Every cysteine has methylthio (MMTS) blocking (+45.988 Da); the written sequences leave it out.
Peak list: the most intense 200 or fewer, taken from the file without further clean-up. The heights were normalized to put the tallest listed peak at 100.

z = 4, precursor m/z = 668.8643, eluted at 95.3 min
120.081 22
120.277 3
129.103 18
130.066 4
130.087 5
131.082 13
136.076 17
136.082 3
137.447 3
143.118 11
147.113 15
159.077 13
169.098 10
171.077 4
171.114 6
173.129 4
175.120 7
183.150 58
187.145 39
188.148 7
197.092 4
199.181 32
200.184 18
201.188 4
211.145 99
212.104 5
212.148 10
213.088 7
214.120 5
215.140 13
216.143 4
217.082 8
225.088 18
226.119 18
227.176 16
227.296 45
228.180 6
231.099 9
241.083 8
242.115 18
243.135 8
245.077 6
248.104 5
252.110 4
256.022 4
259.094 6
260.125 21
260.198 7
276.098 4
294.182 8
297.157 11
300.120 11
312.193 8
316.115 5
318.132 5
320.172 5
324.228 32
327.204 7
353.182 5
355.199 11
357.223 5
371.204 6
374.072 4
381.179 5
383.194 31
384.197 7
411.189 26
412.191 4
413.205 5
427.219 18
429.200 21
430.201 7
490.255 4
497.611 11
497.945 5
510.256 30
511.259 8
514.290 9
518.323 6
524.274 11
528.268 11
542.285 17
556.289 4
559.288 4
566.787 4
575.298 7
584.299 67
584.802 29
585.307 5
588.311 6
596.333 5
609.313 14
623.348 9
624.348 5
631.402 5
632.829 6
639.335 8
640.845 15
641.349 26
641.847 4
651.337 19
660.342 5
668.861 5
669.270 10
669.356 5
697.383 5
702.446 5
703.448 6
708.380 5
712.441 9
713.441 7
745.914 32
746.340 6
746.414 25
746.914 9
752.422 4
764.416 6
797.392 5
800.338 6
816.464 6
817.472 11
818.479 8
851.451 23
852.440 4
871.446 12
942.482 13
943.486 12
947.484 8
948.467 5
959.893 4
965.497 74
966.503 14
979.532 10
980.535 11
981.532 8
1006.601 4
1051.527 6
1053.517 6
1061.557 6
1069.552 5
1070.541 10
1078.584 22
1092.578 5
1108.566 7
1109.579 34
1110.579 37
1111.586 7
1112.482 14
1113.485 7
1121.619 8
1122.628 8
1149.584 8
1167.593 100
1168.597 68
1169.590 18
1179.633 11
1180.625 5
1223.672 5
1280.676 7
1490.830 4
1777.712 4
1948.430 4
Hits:
* EEGIIPLTDTLPIIPQAYVTHSHK	firm
PTMs: none
Monoisotopic mass: 2671.4221 Da
Precursor error: +2.2 ppm
Matched intensity: 40%
Cleavages seen: 18 of 23
Fragment assignments:
| m/z | ion |
|---|---|
| 1167.593 | y10 |
| 1168.597 | y10 isotope |
| 584.299 | y10++ |
| 324.228 | IIP internal |
| 745.914 | y13++ |
| 584.802 | y10++ isotope |
| 411.189 | b4-H2O |
| 641.349 | PLTDTL internal |
| 746.414 | y13++ isotope |
| 429.200 | b4 |
| 427.219 | y7-H2O++ |
| 129.103 | y1-H2O |
| 542.285 | b5 |
| 136.076 | immonium Y |
| 640.845 | y11++ |
| 147.113 | y1 |
| 609.313 | y5 |
| 942.482 | y8 |
| 943.486 | y8 isotope |
| 871.446 | y7 |
| 524.274 | b5-H2O |
| 297.157 | PQA internal |
| 528.268 | PLTDT internal |
| 300.120 | TDT-H2O internal |
| 497.611 | y13+++ |
| 1070.541 | y9 |
| 514.290 | a5 |
| 746.914 | y13++ 2nd isotope |
| 231.099 | a2 |
| 312.193 | PLT internal |
| 1149.584 | y10-H2O |
| 294.182 | PLT-H2O internal |
| 1122.628 | y20++ |
| 639.335 | b6 |
| 241.083 | b2-H2O |
| 1280.676 | y11 |
| 575.298 | y10-H2O++ |
| 430.201 | b4 isotope |
| 1051.527 | b10-H2O |
| 259.094 | b2 |
| 371.204 | y3 |
| 1053.517 | y9-NH3 |
| 130.087 | y1-NH3 |
| 708.380 | y6 |
| 697.383 | y12++ |
| 668.861 | precursor++++ |
| 316.115 | b3 |
| 585.307 | y10++ 2nd isotope |
| 497.945 | y13+++ isotope |
| 1069.552 | b10 |
| 318.132 | TDT internal |
| 660.342 | PQAYVT internal |
| 752.422 | b7 |
| 1490.830 | y13 |
| 412.191 | b4-H2O isotope |
| 559.288 | PQAYV internal |
| 490.255 | y4-H2O |

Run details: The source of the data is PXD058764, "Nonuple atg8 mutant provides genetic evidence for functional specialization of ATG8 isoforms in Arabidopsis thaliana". Sample species: Arabidopsis thaliana. Sample details: strain: Col-0; material: seedlings, 7-day-old; extract: streptavidin pull-down of biotinylated proteins, on-bead trypsin digest. The proteins had been digested by trypsin. Note that the data were acquired on Orbitrap Exploris 480 with HCD fragmentation.